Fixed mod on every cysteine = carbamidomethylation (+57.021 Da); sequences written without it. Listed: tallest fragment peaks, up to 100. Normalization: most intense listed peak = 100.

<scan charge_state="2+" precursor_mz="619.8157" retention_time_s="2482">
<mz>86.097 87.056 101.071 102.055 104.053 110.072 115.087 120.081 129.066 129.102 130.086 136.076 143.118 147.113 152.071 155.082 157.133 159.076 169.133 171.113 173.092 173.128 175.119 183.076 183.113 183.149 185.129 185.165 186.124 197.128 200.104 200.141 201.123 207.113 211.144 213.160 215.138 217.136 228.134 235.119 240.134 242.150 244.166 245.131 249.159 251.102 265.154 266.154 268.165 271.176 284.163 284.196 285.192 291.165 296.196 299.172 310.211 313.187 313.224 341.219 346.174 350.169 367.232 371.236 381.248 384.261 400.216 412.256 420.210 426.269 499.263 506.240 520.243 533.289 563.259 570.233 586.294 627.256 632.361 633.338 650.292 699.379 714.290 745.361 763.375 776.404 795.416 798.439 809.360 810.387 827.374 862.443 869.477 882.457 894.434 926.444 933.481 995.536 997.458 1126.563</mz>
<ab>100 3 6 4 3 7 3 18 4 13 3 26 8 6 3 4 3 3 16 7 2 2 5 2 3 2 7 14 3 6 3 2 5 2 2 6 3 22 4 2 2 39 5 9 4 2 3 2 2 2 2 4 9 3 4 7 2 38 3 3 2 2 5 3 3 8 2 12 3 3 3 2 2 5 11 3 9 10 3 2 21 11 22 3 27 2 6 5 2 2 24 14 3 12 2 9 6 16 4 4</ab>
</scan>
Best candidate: GALAVLSGTM(+15.99)M(+15.99)R - confident
PTMs: oxidation on M10 and oxidation on M11
Chemical formula: C50H91N15O17S2
Calculated monoisotopic mass: 1237.6159 Da
Precursor error: +0.8 ppm
Share of listed intensity explained: 49%
Bond coverage: 8 of 11
Source protein: Glycerol dehydrogenase (HMP0721_1095, E6MGG2)
Location: 31-42
Species: Pseudoramibacter alactolyticus
Order not shown by the fragments: G1-A2, T9-M11
Ions assigned: 86.097 = Imm-L/I, 242.150 = b3, 313.187 = b4, 763.375 = y7-CH4SO, 827.374 = y7, 714.290 = y6, 650.292 = y6-CH4SO, 862.443 = y8-CH4SO, 412.256 = b5, 563.259 = y5-CH4SO, 627.256 = y5, 285.192 = a4, 926.444 = y8, 384.261 = a5, 933.481 = y9-CH4SO, 101.071 = a2, 175.119 = y1, 129.066 = b2, 284.196 = int. LAV, 570.233 = y4, 104.053 = Imm-M, 809.360 = y7-H2O, 506.240 = y4-CH4SO

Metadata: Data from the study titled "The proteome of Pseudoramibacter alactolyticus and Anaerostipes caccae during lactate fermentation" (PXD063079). The study's record names Anaerostipes caccae and Pseudoramibacter alactolyticus. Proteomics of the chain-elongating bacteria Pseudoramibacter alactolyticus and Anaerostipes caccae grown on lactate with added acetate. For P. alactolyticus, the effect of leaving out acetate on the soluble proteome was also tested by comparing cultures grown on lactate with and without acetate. Experimental condition: material: cells; time: mid-exponential phase. The protease here was trypsin. Acquired on Q Exactive with HCD.